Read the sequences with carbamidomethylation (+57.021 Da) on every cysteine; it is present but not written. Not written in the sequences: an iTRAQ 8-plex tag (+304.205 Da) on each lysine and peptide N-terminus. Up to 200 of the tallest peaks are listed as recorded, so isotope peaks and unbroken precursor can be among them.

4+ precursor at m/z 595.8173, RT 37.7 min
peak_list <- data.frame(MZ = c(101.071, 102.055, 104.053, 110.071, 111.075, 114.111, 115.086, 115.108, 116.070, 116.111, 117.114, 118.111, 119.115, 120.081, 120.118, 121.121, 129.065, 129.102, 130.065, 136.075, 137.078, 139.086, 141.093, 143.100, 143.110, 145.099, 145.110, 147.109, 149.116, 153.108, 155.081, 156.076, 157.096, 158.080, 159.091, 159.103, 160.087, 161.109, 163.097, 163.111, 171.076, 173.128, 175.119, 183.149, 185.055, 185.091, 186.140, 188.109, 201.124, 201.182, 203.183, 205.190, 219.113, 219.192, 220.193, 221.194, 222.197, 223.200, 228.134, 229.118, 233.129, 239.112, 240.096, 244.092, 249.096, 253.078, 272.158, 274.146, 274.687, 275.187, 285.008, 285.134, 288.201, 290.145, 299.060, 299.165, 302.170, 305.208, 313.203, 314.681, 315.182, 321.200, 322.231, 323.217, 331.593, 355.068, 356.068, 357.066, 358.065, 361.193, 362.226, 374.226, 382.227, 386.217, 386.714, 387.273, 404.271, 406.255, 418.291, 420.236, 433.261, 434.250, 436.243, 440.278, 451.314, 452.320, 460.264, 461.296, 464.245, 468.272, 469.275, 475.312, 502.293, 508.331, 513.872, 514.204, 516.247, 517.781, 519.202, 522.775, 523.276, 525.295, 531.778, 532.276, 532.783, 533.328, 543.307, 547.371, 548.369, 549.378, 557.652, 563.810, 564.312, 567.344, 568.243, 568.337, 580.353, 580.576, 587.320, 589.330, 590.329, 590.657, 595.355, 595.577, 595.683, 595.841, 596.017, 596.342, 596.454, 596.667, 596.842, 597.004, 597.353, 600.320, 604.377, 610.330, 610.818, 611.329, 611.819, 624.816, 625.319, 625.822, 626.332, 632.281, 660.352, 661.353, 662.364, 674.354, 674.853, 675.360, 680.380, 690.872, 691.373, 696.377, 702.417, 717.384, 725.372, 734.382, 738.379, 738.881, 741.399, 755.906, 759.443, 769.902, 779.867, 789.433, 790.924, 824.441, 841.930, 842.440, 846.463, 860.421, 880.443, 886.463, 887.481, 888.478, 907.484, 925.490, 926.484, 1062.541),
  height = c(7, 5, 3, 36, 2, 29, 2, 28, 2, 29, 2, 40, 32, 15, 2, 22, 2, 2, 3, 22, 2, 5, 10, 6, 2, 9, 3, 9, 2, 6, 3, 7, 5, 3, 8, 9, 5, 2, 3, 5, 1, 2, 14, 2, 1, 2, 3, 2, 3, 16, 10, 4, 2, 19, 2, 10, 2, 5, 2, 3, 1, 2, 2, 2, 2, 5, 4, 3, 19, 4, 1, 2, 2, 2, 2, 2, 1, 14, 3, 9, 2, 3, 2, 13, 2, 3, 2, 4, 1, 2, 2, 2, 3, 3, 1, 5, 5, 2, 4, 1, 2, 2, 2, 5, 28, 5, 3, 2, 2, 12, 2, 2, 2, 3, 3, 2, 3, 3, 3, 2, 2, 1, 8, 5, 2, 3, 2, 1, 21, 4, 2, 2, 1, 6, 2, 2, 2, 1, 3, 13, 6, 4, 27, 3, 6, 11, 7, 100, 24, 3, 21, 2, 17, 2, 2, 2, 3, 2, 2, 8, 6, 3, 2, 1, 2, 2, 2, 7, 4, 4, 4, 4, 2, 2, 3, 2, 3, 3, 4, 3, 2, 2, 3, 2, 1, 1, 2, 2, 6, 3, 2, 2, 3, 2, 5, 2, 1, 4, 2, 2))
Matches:
* YVEGATHWVQQDNPK (99%)
Formula: C93[13C]14H162N28[15N]2O31; Precursor mass error: -1.3 ppm; Protein's organism: Penaeus vannamei; Measured neutral mass: 2379.240 Da; Order not shown by the fragments: G4-A5, Q11-N13
Identified fragments: 451.314: y(1)+ | 548.369: y(2)+ | 274.687: y(2)++ | 468.272: b(1)+ | 567.344: b(2)+ | 696.377: b(3)+ | 824.441: b(5)+ | 925.490: b(6)+ | 1062.541: b(7)+ | 531.778: b(7)++ | 624.816: b(8)++ | 674.354: b(9)++ | 738.379: b(10)++ | 887.481: y(5)-H2O+ | 769.902: y(10)-H2O++ | 907.484: b(6)-H2O+ | 522.775: b(7)-H2O++ | 440.278: a(1)+ | 101.071: Q immonium | 102.055: E immonium | 110.071: H immonium | 136.075: Y immonium | 159.091: W immonium | 114.111: reporter ion | 115.108: reporter ion | 116.111: reporter ion | 117.114: reporter ion | 118.111: reporter ion | 119.115: reporter ion | 120.118: reporter ion | 121.121: reporter ion | 111.075: H immonium M+1 | 137.078: Y immonium M+1 | 275.187: y(2)++ M+1 | 452.320: y(1)+ M+1 | 469.275: b(1)+ M+1 | 523.276: b(7)-H2O++ M+1 | 532.276: b(7)++ M+1 | 532.783: b(7)++ M+2 | 625.319: b(8)++ M+1 | 625.822: b(8)++ M+2 | 674.853: b(9)++ M+1 | 675.360: b(9)++ M+2 | 738.881: b(10)++ M+1 | 888.478: y(5)-H2O+ M+1

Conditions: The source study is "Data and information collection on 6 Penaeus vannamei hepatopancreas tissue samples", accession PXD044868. Sample from Penaeus vannamei. The proteins had been digested by trypsin. Mass spectrometer: Q Exactive HF.